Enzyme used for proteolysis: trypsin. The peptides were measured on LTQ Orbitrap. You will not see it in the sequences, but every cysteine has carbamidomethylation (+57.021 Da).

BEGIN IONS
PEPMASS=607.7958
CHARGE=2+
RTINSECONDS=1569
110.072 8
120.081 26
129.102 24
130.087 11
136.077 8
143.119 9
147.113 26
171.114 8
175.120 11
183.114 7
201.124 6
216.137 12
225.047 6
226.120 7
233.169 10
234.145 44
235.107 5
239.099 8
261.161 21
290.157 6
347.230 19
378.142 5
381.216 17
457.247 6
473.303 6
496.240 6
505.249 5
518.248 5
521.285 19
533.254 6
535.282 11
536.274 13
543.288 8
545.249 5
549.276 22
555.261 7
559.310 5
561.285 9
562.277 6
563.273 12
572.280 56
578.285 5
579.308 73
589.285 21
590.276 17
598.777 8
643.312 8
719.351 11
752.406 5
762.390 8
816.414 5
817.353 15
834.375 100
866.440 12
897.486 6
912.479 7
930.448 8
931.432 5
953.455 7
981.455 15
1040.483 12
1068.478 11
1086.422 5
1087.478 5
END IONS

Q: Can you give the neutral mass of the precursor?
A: Result 1213.577 Da; calc: (m/z − 1.00728) × 2.

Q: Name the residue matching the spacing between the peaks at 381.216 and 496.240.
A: Peak-to-peak difference 115.024; matches aspartate (D), residue mass 115.027.

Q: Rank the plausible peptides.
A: RATGADFDFSK
Confidence: 0.99

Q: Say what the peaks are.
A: 120.081 imm. F; 129.102 y1-H2O; 130.087 y1-NH3; 147.113 y1; 216.137 y2-H2O; 234.145 y2; 235.107 FS internal; 381.216 y3; 457.247 b5; 496.240 y4; 555.261 b6-NH3; 572.280 b6; 643.312 y5; 719.351 b7; 817.353 b8-NH3; 834.375 b8; 953.455 a9; 981.455 b9; 1040.483 y10-H2O; 1068.478 b10